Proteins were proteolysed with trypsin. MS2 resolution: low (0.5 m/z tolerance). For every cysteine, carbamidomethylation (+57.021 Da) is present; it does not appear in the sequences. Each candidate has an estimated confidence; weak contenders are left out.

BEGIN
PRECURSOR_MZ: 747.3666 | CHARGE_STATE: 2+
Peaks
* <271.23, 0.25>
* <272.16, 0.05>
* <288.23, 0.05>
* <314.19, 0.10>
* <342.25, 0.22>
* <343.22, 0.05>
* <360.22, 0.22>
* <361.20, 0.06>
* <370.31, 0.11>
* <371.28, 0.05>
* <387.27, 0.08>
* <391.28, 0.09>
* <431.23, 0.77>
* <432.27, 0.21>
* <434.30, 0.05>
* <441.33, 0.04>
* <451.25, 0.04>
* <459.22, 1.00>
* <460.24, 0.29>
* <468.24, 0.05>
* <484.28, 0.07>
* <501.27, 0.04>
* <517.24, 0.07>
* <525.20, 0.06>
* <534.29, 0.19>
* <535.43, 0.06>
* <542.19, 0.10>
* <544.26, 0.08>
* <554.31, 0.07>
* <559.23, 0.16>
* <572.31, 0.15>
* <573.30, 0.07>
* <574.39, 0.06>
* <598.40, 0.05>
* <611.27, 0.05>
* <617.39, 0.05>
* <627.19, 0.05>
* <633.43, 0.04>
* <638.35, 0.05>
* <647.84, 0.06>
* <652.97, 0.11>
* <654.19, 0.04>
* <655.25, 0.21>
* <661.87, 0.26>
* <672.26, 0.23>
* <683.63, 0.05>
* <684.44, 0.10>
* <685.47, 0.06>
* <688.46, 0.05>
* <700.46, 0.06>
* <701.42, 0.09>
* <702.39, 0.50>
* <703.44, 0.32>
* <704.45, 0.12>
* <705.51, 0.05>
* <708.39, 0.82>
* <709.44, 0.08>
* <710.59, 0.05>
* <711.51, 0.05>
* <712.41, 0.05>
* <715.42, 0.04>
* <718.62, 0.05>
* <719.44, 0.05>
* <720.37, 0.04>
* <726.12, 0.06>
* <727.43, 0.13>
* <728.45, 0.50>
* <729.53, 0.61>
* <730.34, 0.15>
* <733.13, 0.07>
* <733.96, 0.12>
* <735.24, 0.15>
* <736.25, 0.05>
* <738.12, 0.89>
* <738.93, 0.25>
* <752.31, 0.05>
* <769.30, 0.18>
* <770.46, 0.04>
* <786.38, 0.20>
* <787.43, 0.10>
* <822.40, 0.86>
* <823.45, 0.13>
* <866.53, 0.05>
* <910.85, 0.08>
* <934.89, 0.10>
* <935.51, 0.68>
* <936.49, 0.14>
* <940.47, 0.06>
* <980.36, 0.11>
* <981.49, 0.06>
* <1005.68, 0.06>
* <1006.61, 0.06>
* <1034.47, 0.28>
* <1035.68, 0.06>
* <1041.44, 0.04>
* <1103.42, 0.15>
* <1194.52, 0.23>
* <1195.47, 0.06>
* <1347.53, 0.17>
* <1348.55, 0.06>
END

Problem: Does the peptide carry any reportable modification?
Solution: Negative.

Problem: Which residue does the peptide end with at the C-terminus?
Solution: Lysine, symbol K.

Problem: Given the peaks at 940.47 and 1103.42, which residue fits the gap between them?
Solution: The peaks are 162.95 apart, matching tyrosine (Y) with residue mass 163.06.

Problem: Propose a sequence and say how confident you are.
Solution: GNQCVINPGYMLK - 99%

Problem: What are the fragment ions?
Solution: 391.28 (y3), 554.31 (y4), 611.27 (y5), 708.39 (y6), 822.40 (y7), 935.51 (y8), 468.24 (y8^2), 1034.47 (y9), 1194.52 (y10), 661.87 (y11^2), 559.23 (b5), 672.26 (b6), 786.38 (b7), 940.47 (b9), 1103.42 (b10), 1347.53 (b12), 542.19 (b5-17), 655.25 (b6-17), 769.30 (b7-17), 738.12 (parent-18^2), 709.44 (y6+i), 770.46 (b7-17+i), 787.43 (b7+i), 823.45 (y7+i), 936.49 (y8+i), 1195.47 (y10+i), 1348.55 (b12+i)

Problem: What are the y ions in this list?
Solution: y3, y4, y5, y6, y7, y8, y9, y10 and y11.